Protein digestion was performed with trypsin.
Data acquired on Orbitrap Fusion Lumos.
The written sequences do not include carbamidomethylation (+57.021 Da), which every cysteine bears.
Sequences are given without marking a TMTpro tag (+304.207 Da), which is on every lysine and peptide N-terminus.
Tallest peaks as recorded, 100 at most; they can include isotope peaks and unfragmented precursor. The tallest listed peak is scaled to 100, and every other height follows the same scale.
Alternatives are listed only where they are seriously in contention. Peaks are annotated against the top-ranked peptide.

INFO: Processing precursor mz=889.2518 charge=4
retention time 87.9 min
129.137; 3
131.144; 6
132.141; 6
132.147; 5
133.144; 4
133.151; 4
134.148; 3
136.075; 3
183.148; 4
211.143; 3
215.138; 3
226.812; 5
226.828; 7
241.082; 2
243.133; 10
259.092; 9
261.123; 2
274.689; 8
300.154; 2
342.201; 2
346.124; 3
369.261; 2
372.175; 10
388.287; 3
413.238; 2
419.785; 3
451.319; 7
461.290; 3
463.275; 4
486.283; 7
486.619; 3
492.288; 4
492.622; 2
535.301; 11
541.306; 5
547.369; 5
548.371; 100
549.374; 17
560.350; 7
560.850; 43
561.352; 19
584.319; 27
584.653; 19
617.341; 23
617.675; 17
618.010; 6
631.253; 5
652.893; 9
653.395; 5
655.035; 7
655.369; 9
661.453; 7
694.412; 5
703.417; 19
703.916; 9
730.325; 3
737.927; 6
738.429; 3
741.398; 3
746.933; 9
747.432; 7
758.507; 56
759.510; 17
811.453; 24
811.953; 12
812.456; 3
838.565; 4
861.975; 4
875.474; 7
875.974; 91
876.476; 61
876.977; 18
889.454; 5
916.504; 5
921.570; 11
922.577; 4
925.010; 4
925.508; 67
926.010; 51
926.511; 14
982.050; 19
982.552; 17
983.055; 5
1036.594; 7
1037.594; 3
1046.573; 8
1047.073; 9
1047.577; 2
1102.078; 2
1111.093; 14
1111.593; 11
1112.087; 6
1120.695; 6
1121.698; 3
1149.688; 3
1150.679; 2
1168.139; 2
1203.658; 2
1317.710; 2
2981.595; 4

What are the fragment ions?
451.319 -> y_1 +K, 548.371 -> y_2 +P, 274.689 -> y_2++, 661.453 -> y_3 +L, 758.507 -> y_4 +P, 921.570 -> y_5 +Y, 461.290 -> y_5++, 1036.594 -> y_6 +D, 1149.688 -> y_7 +L, 369.261 -> b_1++ +K, 838.565 -> b_2 +T, 419.785 -> b_2++, 1120.695 -> b_6, 560.850 -> b_6++, 652.893 -> b_8++ +PS, 703.417 -> b_9++ +T, 746.933 -> b_10++ +S, 811.453 -> b_11++ +E, 875.974 -> b_12++ +E, 925.508 -> b_13++ +V, 982.050 -> b_14++ +L, 1046.573 -> b_15++ +E, 1111.093 -> b_16++ +E, 694.412 -> b_9-H2O++, 737.927 -> b_10-H2O++, 916.504 -> b_13-H2O++, 1102.078 -> b_16-H2O++, 183.148 -> int. PL-CO, 211.143 -> int. PL, 215.138 -> int. LE-CO, 241.082 -> int. EE-H2O, 243.133 -> int. LE, 259.092 -> int. EE, 261.123 -> int. YP, 300.154 -> int. ALD, 342.201 -> int. EVL, 346.124 -> int. SEE, 372.175 -> int. LEE, 413.238 -> int. LALD, 631.253 -> int. PSTSEE, 136.075 -> imm(Y), 129.137 -> tag reporter, 131.144 -> tag reporter, 132.141 -> tag reporter, 132.147 -> tag reporter, 133.144 -> tag reporter, 133.151 -> tag reporter, 134.148 -> tag reporter, 549.374 -> y_2 iso1, 561.352 -> b_6++ iso1, 653.395 -> b_8++ iso1, 703.916 -> b_9++ iso1, 738.429 -> b_10-H2O++ iso1, 747.432 -> b_10++ iso1, 759.510 -> y_4 iso1, 811.953 -> b_11++ iso1, 812.456 -> b_11++ iso2, 876.476 -> b_12++ iso1, 876.977 -> b_12++ iso2, 922.577 -> y_5 iso1, 926.010 -> b_13++ iso1, 926.511 -> b_13++ iso2, 982.552 -> b_14++ iso1, 983.055 -> b_14++ iso2, 1037.594 -> y_6 iso1, 1047.073 -> b_15++ iso1, 1047.577 -> b_15++ iso2, 1111.593 -> b_16++ iso1, 1112.087 -> b_16++ iso2, 1121.698 -> b_6 iso1

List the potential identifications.
1. KTPGGAPSTSEEVLEELALDYPLPK | confident, 99%

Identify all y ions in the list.
y1, y2, y3, y4, y5, y6 and y7.

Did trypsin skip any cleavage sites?
1 skipped, after K1.

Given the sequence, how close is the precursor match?
Since the calculated m/z is 889.2510, the error works out to +0.9 ppm.

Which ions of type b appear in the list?
b1, b2, b6, b8, b9, b10, b11, b12, b13, b14, b15 and b16.